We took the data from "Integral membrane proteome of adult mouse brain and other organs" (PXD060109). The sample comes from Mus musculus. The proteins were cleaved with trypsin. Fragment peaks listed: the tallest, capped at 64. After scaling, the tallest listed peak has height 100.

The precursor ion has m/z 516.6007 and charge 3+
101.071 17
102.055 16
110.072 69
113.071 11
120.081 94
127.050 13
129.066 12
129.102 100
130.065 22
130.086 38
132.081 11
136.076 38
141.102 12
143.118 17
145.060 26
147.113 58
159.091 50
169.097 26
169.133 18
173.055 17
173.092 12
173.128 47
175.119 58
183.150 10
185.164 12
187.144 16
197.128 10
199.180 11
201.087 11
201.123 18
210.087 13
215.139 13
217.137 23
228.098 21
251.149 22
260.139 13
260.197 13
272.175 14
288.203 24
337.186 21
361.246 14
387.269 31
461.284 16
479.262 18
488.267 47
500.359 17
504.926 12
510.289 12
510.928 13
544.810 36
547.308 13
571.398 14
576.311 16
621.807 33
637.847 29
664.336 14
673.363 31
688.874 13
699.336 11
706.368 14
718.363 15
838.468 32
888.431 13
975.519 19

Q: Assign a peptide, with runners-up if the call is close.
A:
* DGTWLHSDKFTLK (high)

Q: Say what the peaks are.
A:
mz,ion
147.113,y(1) +K
260.197,y(2) +L
361.246,y(3) +T
838.468,y(7)
975.519,y(8) +H
488.267,y(8)++
544.810,y(9)++ +L
637.847,y(10)++ +W
173.055,b(2) +DG
129.102,y(1)-H2O
130.086,y(1)-NH3
479.262,y(8)-H2O++
145.060,a(2)
510.928,parent-NH3+++
110.072,imm(H)
120.081,imm(F)
159.091,imm(W)